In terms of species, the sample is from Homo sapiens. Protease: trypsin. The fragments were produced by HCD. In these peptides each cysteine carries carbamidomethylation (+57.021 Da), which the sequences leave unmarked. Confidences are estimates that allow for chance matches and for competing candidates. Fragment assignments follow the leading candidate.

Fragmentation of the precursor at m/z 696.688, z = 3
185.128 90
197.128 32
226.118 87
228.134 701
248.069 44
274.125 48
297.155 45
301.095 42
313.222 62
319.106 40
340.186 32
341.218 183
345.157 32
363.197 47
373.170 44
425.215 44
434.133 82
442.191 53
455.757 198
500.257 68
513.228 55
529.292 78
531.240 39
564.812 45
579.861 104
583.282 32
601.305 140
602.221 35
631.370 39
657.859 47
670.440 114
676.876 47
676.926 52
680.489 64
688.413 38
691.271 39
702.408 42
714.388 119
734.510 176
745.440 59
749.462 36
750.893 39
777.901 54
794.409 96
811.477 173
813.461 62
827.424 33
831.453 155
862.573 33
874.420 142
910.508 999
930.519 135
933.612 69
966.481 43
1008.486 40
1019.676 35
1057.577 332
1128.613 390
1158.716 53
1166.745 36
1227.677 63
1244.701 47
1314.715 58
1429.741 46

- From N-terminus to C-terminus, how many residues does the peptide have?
  A total of 19 residues.

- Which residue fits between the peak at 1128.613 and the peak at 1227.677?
  The step is 99.064; valine (V) has residue mass 99.068 and matches it.

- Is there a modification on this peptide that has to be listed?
  Yes: carbamylation on the N-terminus.

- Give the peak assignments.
  * 910.51 = y8
* 228.13 = b2
* 1128.61 = y10
* 1057.58 = y9
* 455.76 = y8(2+)
* 341.22 = b3
* 874.42 = y16(2+)
* 601.31 = y5
* 714.39 = y6
* 794.41 = y15(2+)
* 185.13 = internal-AL
* 434.13 = internal-CSAD
* 529.29 = y9(2+)
* 500.26 = y4
* 1227.68 = y11
* 813.46 = y7
* 313.22 = a3
* 1314.72 = y12
* 363.20 = y3
* 657.86 = y12(2+)
* 1429.74 = y13
* 564.81 = y10(2+)
* 373.17 = internal-ADSV
* 248.07 = internal-CS
* 966.48 = y18(2+)
* 301.10 = internal-CSA-H2O
* 319.11 = internal-CSA
* 750.89 = y14(2+)
* 345.16 = internal-ALC
* 197.13 = internal-PV
* 583.28 = y16(3+)

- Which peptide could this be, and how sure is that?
  [+43.0058]-LALCSADSVAFPVLTHSTR
Confidence: near certain
Next best: none close